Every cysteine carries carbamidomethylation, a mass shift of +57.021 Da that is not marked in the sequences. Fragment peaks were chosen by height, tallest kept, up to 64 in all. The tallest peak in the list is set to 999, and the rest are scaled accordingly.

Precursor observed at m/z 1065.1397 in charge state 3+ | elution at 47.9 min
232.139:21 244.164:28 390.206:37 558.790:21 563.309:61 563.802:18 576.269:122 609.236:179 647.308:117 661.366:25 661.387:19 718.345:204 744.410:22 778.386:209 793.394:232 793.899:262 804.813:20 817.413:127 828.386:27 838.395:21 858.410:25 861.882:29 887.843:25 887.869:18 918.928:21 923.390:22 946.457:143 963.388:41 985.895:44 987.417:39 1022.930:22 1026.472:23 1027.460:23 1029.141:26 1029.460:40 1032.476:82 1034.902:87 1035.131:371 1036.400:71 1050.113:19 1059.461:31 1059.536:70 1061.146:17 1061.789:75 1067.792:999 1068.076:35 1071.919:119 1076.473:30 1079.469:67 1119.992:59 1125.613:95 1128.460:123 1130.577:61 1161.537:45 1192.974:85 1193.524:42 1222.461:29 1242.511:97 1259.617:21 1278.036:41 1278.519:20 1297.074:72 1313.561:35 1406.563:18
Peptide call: EEEQEDLTKDM[Oxidation]DEPS[Phospho]PVPNVEEVTLPK
Conf.: about even
Interpreted peaks:
244.164 → y2
563.309 → y10++
661.366 → y12++
744.410 → y14-H3PO4++
793.394 → y14++
793.899 → y14++ iso1
804.813 → b13++
887.843 → b15-H3PO4++
1032.476 → parent-H3PO4+++
1034.902 → b17++
1059.461 → parent-NH3+++
1125.613 → y10

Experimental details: The material is from Homo sapiens. Digest: trypsin. Mass spectrometer used: autoflex.